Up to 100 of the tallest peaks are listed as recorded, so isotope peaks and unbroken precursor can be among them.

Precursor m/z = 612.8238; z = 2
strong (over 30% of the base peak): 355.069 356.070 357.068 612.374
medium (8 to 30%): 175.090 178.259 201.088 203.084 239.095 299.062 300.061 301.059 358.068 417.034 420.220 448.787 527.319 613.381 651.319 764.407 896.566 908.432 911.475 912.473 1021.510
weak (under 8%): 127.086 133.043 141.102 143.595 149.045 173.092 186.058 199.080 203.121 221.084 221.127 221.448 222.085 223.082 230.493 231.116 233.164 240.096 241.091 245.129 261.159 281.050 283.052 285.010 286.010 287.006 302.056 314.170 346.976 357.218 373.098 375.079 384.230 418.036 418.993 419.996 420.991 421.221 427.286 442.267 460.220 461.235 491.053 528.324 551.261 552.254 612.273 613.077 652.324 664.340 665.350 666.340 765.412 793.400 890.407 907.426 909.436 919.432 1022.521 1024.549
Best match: AEIFLSQFNR
Confidence: 0.90
Chemical formula: C56H85N15O16
Calculated mass: 1223.6299 Da
Matched intensity: 12%
Backbone bonds with an ion: 4 of 9
Protein's organism: Mus musculus
Stretches of unproven order: A1-E2, S6-R10
Annotated peaks:
a2+: 173.09
b2+: 201.09
b3+: 314.17
b4+: 461.24
y5+: 651.32
y5+ M+1: 652.32
y6+: 764.41
y6+ M+1: 765.41
y7+: 911.48
y7+ M+1: 912.47
y8+: 1024.55
Another precursor seems to contribute: AMLDQLMGTSR (2+, m/z 611.80): b2+ 203.08, y4+ 420.22, y5+ 551.26, y6+ 664.34, y8+ 907.43

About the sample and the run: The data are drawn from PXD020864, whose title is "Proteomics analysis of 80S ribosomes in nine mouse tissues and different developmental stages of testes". The specimen is from Mus musculus. The sample: material: testis; time: 4 weeks postnatal; extract: 80S ribosome (monosome) proteins. Proteolytic enzyme: trypsin. Spectra were recorded on Orbitrap Fusion Lumos using HCD fragmentation.